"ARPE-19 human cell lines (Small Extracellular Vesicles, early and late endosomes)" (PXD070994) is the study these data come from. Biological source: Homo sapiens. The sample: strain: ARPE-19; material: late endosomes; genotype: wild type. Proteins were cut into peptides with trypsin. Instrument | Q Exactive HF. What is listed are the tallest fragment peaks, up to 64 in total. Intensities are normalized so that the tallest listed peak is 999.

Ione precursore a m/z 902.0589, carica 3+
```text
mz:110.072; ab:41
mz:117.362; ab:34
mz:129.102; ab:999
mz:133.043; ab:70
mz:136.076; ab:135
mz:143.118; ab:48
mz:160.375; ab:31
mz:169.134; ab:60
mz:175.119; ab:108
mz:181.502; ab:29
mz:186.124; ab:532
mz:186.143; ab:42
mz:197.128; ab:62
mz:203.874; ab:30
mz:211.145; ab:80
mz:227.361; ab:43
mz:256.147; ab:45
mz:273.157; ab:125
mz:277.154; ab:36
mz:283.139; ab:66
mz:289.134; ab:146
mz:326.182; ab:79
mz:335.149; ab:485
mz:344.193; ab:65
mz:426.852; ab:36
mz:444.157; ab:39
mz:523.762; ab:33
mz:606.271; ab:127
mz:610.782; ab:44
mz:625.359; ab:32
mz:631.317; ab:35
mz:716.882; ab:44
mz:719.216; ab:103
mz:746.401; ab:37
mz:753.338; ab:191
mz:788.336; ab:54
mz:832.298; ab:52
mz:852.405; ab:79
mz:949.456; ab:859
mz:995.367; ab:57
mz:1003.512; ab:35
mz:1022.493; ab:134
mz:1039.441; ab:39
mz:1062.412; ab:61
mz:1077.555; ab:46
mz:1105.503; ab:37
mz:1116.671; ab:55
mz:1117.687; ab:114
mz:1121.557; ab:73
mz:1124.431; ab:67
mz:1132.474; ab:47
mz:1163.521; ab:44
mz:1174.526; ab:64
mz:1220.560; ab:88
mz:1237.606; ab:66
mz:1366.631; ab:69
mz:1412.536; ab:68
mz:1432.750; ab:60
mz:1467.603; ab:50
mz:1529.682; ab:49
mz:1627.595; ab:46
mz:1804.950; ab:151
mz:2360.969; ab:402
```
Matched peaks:
175.119  y1 +R
335.149  y2 +C[Carbamidomethyl]
606.271  y5 +GVD
753.338  y6 +F
852.405  y7 +V
949.456  y8 +P
1077.555  y9 +K
1237.606  y10 +C[Carbamidomethyl]
1366.631  y11 +E
1529.682  y12 +Y
1039.441  y16²⁺
1132.474  y18²⁺ +GE
2360.969  y19 +P
344.193  b4
1062.412  b10
1467.603  b13 +LYE
1627.595  b14 +C[Carbamidomethyl]
1220.560  y10-NH3
610.782  y10-NH3²⁺
326.182  b4-H2O
169.134  internal-PV-CO
186.124  internal-GK
197.128  internal-PV
273.157  internal-SGK
277.154  internal-LY
289.134  internal-C[Carbamidomethyl]K
444.157  internal-PGEC[Carbamidomethyl]
719.216  internal-PGEC[Carbamidomethyl]C[Carbamidomethyl]D
133.043  C(cam) immonium
136.076  Y immonium
Sequence: ASGKPGEC[Carbamidomethyl]C[Carbamidomethyl]DLYEC[Carbamidomethyl]KPVFGVDC[Carbamidomethyl]R
Confidence: 0.99
Modified residues: carbamidomethylation on C8, carbamidomethylation on C9, carbamidomethylation on C14 and carbamidomethylation on C22
Chemical formula: C112H174N32O38S4
Explained intensity: 61%
Protein's organism: Homo sapiens
Order not fixed by the main ion series: A1-K4, G6-E7, C8-D10, G19-D21